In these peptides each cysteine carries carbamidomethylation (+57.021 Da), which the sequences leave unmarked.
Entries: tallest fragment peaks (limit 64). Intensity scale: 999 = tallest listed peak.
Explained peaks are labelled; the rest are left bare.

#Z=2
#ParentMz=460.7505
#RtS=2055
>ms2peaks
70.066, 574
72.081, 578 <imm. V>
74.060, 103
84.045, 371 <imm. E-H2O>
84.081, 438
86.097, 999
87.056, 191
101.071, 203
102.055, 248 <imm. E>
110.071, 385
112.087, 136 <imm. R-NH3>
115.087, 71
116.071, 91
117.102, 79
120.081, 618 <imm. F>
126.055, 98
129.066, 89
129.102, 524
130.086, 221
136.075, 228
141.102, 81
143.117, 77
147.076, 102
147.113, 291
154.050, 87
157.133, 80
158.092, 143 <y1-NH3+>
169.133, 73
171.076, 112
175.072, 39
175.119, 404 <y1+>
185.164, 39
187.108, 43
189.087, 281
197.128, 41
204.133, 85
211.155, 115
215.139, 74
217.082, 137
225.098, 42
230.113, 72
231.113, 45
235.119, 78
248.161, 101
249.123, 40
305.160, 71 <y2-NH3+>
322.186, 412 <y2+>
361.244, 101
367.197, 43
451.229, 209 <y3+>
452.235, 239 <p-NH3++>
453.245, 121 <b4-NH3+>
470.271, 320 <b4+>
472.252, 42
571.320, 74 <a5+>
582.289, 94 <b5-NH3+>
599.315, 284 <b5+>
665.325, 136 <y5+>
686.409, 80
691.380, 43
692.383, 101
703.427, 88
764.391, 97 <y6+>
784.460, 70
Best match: RVVDEFR
Confidence: 0.99
Elemental formula: C40H65N13O12
Share of listed intensity explained: 39%
Cleavages seen: 5 of 6
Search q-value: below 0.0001
Protein's organism: Mytilus edulis
Precursor neutral mass: 919.486 Da
Residues whose order the peaks leave open: V3-D4

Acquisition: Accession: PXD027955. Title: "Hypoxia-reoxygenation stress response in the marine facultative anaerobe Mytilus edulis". Sample source (organism): Mytilus edulis. Experimental condition: material: digestive gland mitochondria; extract: phosphoprotein enrichment; treatment: hypoxia-reoxygenation (10 min anoxia, 15 min reoxygenation). Enzyme: trypsin. Tandem mass spectra were obtained on Q Exactive.